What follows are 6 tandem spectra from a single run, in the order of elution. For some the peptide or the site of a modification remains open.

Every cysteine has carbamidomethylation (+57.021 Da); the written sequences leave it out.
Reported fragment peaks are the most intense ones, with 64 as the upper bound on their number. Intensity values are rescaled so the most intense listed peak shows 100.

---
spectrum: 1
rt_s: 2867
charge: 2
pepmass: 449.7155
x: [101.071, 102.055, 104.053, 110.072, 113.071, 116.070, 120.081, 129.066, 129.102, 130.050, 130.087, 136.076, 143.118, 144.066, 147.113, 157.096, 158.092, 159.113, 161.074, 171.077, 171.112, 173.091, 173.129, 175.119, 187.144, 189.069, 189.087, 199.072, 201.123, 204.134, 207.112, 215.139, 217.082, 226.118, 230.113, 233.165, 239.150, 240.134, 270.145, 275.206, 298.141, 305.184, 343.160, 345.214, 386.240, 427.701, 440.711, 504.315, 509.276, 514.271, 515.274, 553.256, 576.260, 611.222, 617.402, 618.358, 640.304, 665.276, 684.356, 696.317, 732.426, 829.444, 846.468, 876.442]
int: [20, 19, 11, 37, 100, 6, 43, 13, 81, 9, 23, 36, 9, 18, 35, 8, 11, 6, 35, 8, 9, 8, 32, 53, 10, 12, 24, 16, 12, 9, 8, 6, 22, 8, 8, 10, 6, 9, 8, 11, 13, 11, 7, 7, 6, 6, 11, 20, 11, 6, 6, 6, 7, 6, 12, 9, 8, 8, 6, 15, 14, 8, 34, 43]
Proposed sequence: GAEMGFTGK picked at isotope +1
Confidence: 80%
Labelled peaks: 129.102 -> y1-H2O | 120.081 -> immonium F | 147.113 -> y1 | 130.087 -> y1-NH3 | 101.071 -> a2 | 102.055 -> immonium E | 129.066 -> b2 | 305.184 -> y3 | 104.053 -> immonium M | 509.276 -> y5 | 204.134 -> y2 | 640.304 -> y6 | 230.113 -> a3

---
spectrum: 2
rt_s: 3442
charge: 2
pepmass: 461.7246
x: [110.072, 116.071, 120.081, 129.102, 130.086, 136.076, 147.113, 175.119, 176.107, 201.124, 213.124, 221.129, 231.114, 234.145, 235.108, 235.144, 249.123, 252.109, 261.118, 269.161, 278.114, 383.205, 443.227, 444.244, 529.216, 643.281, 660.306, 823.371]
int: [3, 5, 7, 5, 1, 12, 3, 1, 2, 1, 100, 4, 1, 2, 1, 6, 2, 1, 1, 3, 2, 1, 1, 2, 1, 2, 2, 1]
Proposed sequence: VYNYNHL
Confidence: 80%
Labelled peaks: 136.076 -> immonium Y | 235.144 -> a2 | 269.161 -> y2 | 110.072 -> immonium H | 660.306 -> y5 | 643.281 -> y5-NH3 | 383.205 -> y3 | 823.371 -> y6

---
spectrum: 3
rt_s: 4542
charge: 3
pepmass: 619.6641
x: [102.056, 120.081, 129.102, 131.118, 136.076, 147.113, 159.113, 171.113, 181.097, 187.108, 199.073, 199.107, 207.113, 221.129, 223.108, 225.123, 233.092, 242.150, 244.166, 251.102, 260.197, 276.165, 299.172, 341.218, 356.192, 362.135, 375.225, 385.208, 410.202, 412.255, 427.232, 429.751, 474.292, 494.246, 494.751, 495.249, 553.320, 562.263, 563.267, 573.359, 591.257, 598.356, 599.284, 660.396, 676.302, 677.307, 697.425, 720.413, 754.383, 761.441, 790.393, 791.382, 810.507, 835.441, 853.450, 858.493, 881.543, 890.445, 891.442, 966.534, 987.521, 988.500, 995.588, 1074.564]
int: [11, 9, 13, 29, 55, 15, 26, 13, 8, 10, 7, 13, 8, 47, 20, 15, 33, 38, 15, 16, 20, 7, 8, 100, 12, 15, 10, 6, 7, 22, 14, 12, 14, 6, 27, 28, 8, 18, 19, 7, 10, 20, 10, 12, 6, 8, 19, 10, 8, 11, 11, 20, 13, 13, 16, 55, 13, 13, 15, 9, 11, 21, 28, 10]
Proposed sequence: SVAGRPGEVIVTVADEEK picked at isotope +1
Confidence: 90%
Elemental formula: C79H134N22O29
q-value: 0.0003
Labelled peaks: 159.113 -> a2 | 791.382 -> y7 | 853.450 -> b9 | 891.442 -> y8 13C | 147.113 -> y1 | 427.232 -> b9^2 | 835.441 -> y16^2 | 890.445 -> y8 | 129.102 -> y1-H2O | 102.056 -> immonium E | 591.257 -> y5 | 187.108 -> b2 | 966.534 -> b10 | 754.383 -> b8

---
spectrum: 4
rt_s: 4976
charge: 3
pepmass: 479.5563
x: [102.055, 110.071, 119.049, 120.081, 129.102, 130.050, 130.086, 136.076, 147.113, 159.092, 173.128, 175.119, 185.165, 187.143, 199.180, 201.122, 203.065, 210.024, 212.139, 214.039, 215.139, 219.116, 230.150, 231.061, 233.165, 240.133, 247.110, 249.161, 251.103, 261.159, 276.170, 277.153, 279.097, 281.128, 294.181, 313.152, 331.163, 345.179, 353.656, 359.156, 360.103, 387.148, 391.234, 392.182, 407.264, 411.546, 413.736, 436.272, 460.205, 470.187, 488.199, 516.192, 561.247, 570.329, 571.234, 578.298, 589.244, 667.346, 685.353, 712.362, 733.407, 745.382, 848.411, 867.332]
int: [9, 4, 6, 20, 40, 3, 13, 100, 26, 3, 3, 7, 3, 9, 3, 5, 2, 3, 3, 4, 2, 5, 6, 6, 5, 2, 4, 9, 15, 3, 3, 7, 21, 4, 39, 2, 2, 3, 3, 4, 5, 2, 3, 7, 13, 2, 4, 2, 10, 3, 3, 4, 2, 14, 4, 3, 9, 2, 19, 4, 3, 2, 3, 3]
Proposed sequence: TKDDEYDYLFK
Confidence: 99%
Elemental formula: C66H93N13O23
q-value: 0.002
Labelled peaks: 136.076 -> immonium Y | 129.102 -> y1-H2O | 294.181 -> y2 | 147.113 -> y1 | 279.097 -> int(YD) | 120.081 -> immonium F | 685.353 -> y5 | 251.103 -> int(YD-CO) | 570.329 -> y4 | 407.264 -> y3 | 130.086 -> y1-NH3 | 460.205 -> b4 | 589.244 -> b5 | 102.055 -> immonium E | 277.153 -> y2-NH3 | 392.182 -> int(DYL) | 231.061 -> int(DD) | 230.150 -> b2 | 360.103 -> int(DDE) | 233.165 -> int(LF-CO) | 571.234 -> b5-H2O | 359.156 -> int(KDD) | 276.170 -> y2-H2O | 488.199 -> int(KDDE) | 867.332 -> b7 | 345.179 -> b3 | 848.411 -> y6 | 261.159 -> int(LF) | 212.139 -> b2-H2O | 203.065 -> int(DD-CO) | 667.346 -> y5-H2O | 561.247 -> a5

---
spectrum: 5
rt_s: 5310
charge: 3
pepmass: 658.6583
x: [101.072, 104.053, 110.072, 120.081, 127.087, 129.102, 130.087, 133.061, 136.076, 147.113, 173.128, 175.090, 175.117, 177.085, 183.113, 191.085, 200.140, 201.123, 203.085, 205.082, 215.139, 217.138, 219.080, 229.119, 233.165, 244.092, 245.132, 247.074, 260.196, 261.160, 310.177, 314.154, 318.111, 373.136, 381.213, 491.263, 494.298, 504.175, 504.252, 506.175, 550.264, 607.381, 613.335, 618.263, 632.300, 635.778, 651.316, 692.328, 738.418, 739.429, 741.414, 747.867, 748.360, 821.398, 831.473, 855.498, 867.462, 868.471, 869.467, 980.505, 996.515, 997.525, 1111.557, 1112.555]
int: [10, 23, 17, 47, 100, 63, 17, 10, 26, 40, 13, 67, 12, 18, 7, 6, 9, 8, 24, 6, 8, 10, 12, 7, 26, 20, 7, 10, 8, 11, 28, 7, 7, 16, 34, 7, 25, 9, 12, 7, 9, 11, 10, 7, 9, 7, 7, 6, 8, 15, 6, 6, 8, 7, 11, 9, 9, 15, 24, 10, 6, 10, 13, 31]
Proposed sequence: MSIFGHSMGGHGALVCALK picked at isotope +1
Confidence: 99%
Elemental formula: C85H137N25O23S3
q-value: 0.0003
Labelled peaks: 129.102 -> y1-H2O | 120.081 -> immonium F | 147.113 -> y1 | 104.053 -> immonium M | 110.072 -> immonium H | 130.087 -> y1-NH3 | 219.080 -> b2 | 831.473 -> y8 | 260.196 -> y2 | 821.398 -> y16^2 | 314.154 -> b3-H2O | 491.263 -> y4 | 635.778 -> b13^2 | 692.328 -> b14^2 | 191.085 -> a2 | 747.867 -> y15^2

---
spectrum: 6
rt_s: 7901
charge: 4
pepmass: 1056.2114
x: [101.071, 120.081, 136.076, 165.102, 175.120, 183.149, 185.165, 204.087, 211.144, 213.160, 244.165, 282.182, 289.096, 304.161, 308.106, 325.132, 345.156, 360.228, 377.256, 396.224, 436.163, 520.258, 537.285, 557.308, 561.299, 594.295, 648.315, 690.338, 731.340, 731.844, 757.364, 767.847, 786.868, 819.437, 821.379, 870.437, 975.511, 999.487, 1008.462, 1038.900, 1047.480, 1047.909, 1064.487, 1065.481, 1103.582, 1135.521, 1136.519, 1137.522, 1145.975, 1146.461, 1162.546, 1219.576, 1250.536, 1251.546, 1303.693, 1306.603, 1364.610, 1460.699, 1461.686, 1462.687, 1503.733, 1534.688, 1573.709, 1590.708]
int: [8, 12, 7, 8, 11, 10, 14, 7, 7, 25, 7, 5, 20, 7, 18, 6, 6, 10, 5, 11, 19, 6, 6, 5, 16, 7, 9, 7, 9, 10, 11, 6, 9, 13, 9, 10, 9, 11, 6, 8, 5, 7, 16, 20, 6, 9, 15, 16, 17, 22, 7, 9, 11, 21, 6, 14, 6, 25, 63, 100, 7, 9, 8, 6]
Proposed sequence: GDQGADCHDVNDDHWIN(+0.98)GSPVPIANPMSGYELYQQYR picked at isotope +2
Confidence: 50%
Alternative assignments: GDQGADCHDVNDDHWINGSPVPIANPMSGYELYQQYR picked at isotope +3, 10%; GDQGADCHDVNDDHWINGSPVPIAN(+0.98)PMSGYELYQQYR picked at isotope +2, 10%; GDQGADCHDVN(+0.98)DDHWINGSPVPIANPMSGYELYQQYR picked at isotope +2, 10%
The 1 Da shift has two readings: isotope or deamidation.
Labelled peaks for the first candidate: 1145.975 -> b21^2 | 1306.603 -> y10 | 175.120 -> y1 | 757.364 -> y5 | 999.487 -> y7 | 870.437 -> y6 | 1534.688 -> y12 | 1219.576 -> y9 | 101.071 -> immonium Q | 1038.900 -> b19-H2O^2 | 136.076 -> immonium Y | 594.295 -> y4 | 1162.546 -> y8 | 1047.909 -> b19^2 | 767.847 -> y12^2

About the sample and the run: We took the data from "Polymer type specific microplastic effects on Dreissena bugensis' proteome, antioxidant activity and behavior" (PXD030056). Source species: Dreissena rostriformis bugensis. Sample details: material: digestive gland. Digested with trypsin. The instrument used was Q Exactive HF-X.